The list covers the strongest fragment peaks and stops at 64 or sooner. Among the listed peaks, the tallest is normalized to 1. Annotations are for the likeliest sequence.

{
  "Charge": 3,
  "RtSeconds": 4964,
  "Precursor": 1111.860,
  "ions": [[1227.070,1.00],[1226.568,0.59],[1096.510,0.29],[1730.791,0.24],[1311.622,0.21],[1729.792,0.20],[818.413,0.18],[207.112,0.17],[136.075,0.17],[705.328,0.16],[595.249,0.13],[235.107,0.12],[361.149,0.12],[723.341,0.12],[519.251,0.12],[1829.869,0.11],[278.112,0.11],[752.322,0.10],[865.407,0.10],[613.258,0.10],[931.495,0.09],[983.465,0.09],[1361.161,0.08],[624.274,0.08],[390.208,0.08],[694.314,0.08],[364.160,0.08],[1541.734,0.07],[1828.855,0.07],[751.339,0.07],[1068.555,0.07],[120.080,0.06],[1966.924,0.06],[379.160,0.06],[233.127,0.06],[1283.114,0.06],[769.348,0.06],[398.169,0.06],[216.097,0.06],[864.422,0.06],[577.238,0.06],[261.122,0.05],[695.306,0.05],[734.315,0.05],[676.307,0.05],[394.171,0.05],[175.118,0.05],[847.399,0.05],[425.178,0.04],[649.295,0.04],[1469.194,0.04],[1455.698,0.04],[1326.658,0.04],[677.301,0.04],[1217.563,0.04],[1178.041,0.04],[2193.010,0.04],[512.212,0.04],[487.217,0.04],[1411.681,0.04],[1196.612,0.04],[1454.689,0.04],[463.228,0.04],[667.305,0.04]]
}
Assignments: [(120.080, "F immonium"), (136.075, "Y immonium"), (175.118, "y1"), (207.112, "a2"), (216.097, "internal NT"), (233.127, "internal PY-CO"), (235.107, "b2"), (261.122, "internal PY"), (278.112, "internal YN"), (361.149, "internal YNT-H2O"), (364.160, "internal PEH"), (379.160, "internal YNT"), (390.208, "y3"), (398.169, "b3"), (425.178, "internal FYN"), (463.228, "internal PEHV"), (487.217, "internal PYPE"), (512.212, "b4"), (519.251, "y4"), (595.249, "b5-H2O"), (613.258, "b5"), (624.274, "internal PYPEH"), (694.314, "b6-H2O"), (695.306, "b6-NH3"), (705.328, "y5"), (723.341, "internal PYPEHV"), (751.339, "b7-H2O"), (752.322, "b7-NH3"), (769.348, "b7"), (818.413, "y6"), (864.422, "b8-H2O"), (865.407, "y14²⁺"), (931.495, "y7"), (983.465, "y16²⁺"), (1068.555, "y8"), (1096.510, "y18²⁺"), (1178.041, "y19²⁺"), (1196.612, "y9"), (1217.563, "y20-H2O²⁺"), (1226.568, "y20²⁺"), (1227.070, "y20²⁺ 13C"), (1283.114, "y21²⁺"), (1311.622, "y22²⁺"), (1361.161, "y23²⁺"), (1411.681, "y24²⁺"), (1454.689, "y11"), (1455.698, "y11 13C"), (1541.734, "y12"), (1729.792, "y14"), (1730.791, "y14 13C"), (1828.855, "y15"), (1829.869, "y15 13C")]
Candidate peptides:
- SFYNTVGIPYPEHVGMSEEQHLLWETNR (confident, 99%)
PTMs: none | Formula: C150H217N39O46S | Monoisotopic mass: 3332.5561 Da | Share of listed intensity explained: 92% | Bonds covered: 22 of 27 | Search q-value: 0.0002 | Order not shown by the fragments: S1-F2, P11-E12, G15-M16, T26-N27

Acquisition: Organism: Saccharomyces cerevisiae. The study compares the two isoforms of the yeast oligosaccharyltransferase complex, containing either Ost3p or Ost6p, purified from engineered strains that express only one isoform. Mass spectrometry of the purified complexes measured glycosylation site occupancy (after EndoH treatment) and site-specific glycan profiles on the complex glycoproteins Stt3p, Wbp1p and Ost1p. Kinetic assays with synthetic peptides and lipid-linked oligosaccharides were done separately by UPLC. Protein digestion was performed with trypsin. Data were collected with HCD fragmentation on Q Exactive.